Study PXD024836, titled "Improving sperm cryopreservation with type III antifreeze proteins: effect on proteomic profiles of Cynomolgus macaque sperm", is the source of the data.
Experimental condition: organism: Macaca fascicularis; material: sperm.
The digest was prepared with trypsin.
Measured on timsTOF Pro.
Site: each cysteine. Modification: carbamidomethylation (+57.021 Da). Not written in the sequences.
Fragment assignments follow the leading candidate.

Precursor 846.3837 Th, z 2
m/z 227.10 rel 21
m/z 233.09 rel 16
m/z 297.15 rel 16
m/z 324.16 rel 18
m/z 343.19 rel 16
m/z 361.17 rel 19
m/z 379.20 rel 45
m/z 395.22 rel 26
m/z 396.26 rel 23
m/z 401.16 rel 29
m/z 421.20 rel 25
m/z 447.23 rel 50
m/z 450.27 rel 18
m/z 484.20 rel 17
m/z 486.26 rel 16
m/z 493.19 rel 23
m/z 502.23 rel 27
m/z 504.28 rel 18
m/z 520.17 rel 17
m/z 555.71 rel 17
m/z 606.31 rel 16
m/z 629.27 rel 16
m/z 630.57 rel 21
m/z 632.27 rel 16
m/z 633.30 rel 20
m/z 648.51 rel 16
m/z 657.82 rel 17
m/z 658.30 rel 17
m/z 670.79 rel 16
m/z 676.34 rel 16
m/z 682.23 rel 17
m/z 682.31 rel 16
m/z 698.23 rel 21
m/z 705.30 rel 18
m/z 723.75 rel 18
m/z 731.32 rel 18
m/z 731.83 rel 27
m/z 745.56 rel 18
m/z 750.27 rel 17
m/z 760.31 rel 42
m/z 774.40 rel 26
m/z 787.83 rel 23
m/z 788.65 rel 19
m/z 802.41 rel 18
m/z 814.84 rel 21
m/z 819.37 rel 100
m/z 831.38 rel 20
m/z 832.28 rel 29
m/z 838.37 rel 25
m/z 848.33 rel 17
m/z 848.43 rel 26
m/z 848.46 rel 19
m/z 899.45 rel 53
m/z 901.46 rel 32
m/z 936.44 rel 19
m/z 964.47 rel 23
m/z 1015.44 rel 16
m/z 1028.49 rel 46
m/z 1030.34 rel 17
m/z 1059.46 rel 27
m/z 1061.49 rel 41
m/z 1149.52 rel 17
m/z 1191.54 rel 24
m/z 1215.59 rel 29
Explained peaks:
- 447.23: y4
- 633.30: y5 +W
- 819.37: y7 +DA
- 1061.49: y9 +EL
- 731.32: y13^2
- 502.23: b5
- 760.31: b7 +EE
- 1059.46: b10 +LDA
- 658.30: y12-NH3^2
- 787.83: y14-H2O^2
Candidates, best first:
1) VMEAAEELDAWQSGR	probable, 90%
Elemental formula: C71H110N20O26S
Bond coverage: 7 of 14
Neutral mass: 1690.753 Da